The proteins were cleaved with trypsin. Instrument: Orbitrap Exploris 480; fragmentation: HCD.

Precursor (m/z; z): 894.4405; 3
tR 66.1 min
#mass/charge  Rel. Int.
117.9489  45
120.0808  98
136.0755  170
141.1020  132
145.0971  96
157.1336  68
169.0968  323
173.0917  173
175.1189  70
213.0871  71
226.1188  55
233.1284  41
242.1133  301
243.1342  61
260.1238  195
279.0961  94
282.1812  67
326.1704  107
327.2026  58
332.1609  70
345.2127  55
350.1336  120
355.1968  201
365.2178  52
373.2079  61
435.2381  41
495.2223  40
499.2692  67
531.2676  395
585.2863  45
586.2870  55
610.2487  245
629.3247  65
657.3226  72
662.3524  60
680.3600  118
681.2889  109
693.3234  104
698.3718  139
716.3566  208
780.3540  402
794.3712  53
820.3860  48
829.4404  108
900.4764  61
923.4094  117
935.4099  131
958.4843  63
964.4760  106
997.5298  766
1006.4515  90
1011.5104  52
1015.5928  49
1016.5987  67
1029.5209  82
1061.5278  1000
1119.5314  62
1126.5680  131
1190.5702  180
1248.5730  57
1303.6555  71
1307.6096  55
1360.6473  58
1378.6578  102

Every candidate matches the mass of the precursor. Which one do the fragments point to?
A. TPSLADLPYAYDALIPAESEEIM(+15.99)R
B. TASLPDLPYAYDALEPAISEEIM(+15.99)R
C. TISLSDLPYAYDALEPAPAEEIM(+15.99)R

Best fit: B
b and y ion matches: 12 for A, 18 for B and 5 for C.

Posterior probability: 0.99
Fragment ions: 175.1189 y1 | 435.2381 y3 | 693.3234 y5 | 780.3540 y6 | 964.4760 y8 | 1061.5278 y9 | 531.2676 y9^2 | 1190.5702 y10 | 1303.6555 y11 | 173.0917 b2 | 260.1238 b3 | 373.2079 b4 | 585.2863 b6 | 698.3718 b7 | 958.4843 b9 | 1029.5209 b10 | 1307.6096 b12 | 1378.6578 b13 | 629.3247 y5-64 | 716.3566 y6-64 | 829.4404 y7-64 | 900.4764 y8-64 | 997.5298 y9-64 | 499.2692 y9-64^2 | 1126.5680 y10-64 | 242.1133 b3-18 | 355.1968 b4-18 | 680.3600 b7-18 | 1011.5104 b10-18 | 1360.6473 b13-18 | 145.0971 a2 | 345.2127 a4 | 141.1020 PA-28 internal | 169.0968 PA internal | 213.0871 PD internal | 243.1342 LE internal | 279.0961 YD internal | 282.1812 PAI internal | 326.1704 LPD internal | 332.1609 PYA internal | 350.1336 AYD internal | 495.2223 PYAY internal | 586.2870 PDLPY internal | 610.2487 PYAYD internal | 657.3226 PDLPYA internal | 681.2889 PYAYDA internal | 136.0755 immonium Y